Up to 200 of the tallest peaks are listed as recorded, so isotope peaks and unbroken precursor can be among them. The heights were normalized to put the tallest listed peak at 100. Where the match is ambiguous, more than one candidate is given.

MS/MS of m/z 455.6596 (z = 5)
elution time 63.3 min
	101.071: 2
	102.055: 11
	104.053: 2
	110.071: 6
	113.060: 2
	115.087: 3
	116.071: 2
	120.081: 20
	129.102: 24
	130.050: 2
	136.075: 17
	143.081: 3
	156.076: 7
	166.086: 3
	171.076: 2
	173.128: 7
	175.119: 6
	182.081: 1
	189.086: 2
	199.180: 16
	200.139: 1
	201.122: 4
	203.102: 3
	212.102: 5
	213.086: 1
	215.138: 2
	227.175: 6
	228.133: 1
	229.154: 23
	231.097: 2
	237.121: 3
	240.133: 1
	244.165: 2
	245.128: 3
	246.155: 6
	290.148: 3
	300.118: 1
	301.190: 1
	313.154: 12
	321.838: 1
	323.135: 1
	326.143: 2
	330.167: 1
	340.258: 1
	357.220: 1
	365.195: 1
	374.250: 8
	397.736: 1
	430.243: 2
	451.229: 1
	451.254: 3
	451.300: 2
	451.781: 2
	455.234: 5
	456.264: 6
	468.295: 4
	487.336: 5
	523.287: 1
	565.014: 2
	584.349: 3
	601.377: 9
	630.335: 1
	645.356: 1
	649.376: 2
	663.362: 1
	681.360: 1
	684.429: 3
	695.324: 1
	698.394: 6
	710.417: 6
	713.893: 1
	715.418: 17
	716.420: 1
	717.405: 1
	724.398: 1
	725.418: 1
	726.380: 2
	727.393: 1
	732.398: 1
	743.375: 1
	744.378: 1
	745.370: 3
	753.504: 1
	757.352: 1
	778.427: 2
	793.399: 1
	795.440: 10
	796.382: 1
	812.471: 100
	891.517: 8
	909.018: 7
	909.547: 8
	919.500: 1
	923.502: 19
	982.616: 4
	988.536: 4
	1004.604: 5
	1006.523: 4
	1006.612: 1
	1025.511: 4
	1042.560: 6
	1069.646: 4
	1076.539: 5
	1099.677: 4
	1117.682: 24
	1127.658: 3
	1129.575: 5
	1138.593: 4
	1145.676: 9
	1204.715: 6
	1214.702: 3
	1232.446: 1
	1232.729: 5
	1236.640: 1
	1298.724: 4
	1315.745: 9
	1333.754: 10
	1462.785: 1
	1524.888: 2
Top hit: LIKRNKQTYSTEPNNLKAR
P(correct): 0.99
Not ruled out: none found
Elemental formula: C98H168N32O30; Mass error: +0.5 ppm; Explained intensity: 54%; Backbone bonds with an ion: 13 of 18; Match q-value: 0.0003; Protein: Large ribosomal subunit protein eL28 (Rpl28, P41105); Location: 17-35; Observed mass: 2273.262 Da
Peak assignments: 101.071 = Q immonium; 102.055 = E immonium; 136.075 = Y immonium; 171.076 = ST-H2O internal; 175.119 = y1; 189.086 = ST internal; 199.180 = a2; 200.139 = KA internal; 203.102 = TE-CO internal; 212.102 = PN internal; 213.086 = TE-H2O internal; 227.175 = b2; 228.133 = NL internal; 231.097 = TE internal; 246.155 = y2; 301.190 = y5++; 326.143 = PNN internal; 357.220 = y3-NH3; 374.250 = y3; 487.336 = y4; 584.349 = y5-NH3; 601.377 = y5; 698.394 = y6-NH3; 715.418 = y6; 716.420 = y6 iso1; 753.504 = b6; 795.440 = y7-NH3; 812.471 = y7; 923.502 = y8-H2O; 982.616 = b8; 1042.560 = y9; 1117.682 = a9; 1127.658 = b9-H2O; 1145.676 = b9; 1214.702 = b10-H2O; 1315.745 = b11-H2O; 1333.754 = b11; 1462.785 = b12

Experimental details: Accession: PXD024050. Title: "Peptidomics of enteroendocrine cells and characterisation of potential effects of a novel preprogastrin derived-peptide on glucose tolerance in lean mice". The sample comes from Mus musculus. The experiment did not involve protease digestion of the sample. Acquisition was done on Q Exactive.